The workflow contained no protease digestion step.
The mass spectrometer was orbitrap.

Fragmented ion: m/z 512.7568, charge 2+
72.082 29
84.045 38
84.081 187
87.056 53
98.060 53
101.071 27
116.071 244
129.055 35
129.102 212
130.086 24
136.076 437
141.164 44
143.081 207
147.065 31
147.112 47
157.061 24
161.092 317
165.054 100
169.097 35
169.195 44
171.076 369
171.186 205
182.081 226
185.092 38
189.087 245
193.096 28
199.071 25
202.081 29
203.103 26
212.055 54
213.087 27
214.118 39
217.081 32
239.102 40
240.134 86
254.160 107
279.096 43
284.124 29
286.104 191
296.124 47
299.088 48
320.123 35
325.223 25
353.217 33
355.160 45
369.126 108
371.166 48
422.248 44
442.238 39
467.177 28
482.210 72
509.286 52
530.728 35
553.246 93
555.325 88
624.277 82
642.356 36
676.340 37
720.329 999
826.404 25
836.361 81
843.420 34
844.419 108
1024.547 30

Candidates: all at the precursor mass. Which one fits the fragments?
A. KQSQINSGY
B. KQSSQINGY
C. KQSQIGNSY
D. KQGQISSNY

D, namely KQGQISSNY. Per candidate, the matched b and y ions number 3 for A, 3 for B, 3 for C and 5 for D.

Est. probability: 99%
Assigned peaks: [(84.05, "immonium Q-17"), (84.08, "immonium K-17"), (87.06, "immonium N"), (101.07, "immonium Q"), (136.08, "immonium Y"), (182.08, "y1"), (240.13, "b2-17"), (279.10, "y2-17"), (296.12, "y2"), (442.24, "b4"), (555.33, "b5"), (642.36, "b6"), (826.40, "b8-17")]